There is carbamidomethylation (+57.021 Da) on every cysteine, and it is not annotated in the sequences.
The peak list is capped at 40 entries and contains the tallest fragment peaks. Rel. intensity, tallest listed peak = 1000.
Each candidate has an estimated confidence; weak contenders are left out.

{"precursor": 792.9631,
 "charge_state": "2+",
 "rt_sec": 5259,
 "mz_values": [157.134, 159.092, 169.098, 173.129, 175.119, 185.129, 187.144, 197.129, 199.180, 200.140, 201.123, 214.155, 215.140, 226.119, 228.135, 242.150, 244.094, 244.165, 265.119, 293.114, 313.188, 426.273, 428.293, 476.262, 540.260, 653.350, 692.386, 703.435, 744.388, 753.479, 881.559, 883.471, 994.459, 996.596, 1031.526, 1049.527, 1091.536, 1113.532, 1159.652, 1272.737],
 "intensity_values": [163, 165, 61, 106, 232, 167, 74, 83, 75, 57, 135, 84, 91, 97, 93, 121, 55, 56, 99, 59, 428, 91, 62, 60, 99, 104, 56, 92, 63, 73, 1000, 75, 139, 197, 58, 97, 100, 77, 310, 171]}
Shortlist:
  ALQLYDPSLRPALK | high, 90%
Modified residues: none
Calculated mass: 1583.9035 Da
Error: +5.1 ppm
Intensity explained: 58%
Cleavages seen: 6 of 13
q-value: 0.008
Precursor neutral mass: 1583.912 Da
Residues the ladder does not order: A1-L2, P7-R10, P11-K14
Matched peaks:
428.293: y4
881.559: y8
996.596: y9 +D
1159.652: y10 +Y
1272.737: y11 +L
185.129: b2 +AL
313.188: b3 +Q
426.273: b4 +L
692.386: y12-NH3 2+
157.134: a2
169.098: internal-PA
173.129: internal-SL-CO
201.123: internal-SL
214.155: internal-LQ-CO
242.150: internal-LQ

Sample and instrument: Peptides were produced with trypsin as the protease. Instrument = Q Exactive.